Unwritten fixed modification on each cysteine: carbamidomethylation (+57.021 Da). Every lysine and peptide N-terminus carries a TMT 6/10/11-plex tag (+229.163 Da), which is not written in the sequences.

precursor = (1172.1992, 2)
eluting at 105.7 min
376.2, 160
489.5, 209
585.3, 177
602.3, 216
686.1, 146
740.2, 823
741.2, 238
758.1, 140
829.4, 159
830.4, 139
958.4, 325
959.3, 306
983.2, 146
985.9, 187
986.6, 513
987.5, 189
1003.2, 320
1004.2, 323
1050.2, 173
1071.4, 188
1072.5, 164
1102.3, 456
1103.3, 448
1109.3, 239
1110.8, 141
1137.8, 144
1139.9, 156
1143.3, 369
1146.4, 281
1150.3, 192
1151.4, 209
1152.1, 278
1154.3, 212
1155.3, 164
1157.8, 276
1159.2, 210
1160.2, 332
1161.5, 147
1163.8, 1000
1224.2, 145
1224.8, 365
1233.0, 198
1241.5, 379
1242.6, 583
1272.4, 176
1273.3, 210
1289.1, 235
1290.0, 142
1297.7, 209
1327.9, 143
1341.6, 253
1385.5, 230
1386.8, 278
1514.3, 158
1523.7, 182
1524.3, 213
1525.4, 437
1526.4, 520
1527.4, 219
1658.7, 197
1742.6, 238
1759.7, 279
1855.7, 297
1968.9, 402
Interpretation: NLQTSTEVGLIEQVLLK [high, 99%]
Modified residues: only the fixed ones | Formula: C99[13C]8H185N23[15N]2O32 | Calculated monoisotopic mass: 2342.3827 Da | Backbone bonds with an ion: 9 of 16 | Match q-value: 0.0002 | Source protein: Neurobeachin (Nbea, Q9EPN1) | Protein's organism: Mus musculus | Residues the ladder does not order: N1-T4, S5-E7, Q13-V14
Ion assignments: 1102.3 is b8+, 1241.5 is y9+, 958.4 is y6+, 1003.2 is b7+, 1385.5 is b11+, 602.3 is y3+, 1159.2 is b9+, 1071.4 is y7+, 585.3 is b3+ or y3-NH3+, 1272.4 is b10+, 376.2 is y1+, 829.4 is y5+, 686.1 is b4+

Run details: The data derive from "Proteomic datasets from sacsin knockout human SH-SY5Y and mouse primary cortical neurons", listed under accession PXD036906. Sampled organism(s): Mus musculus. Proteins were proteolysed with trypsin. Ions fragmented via CID. The fragment scans are low resolution (about ±0.5 m/z).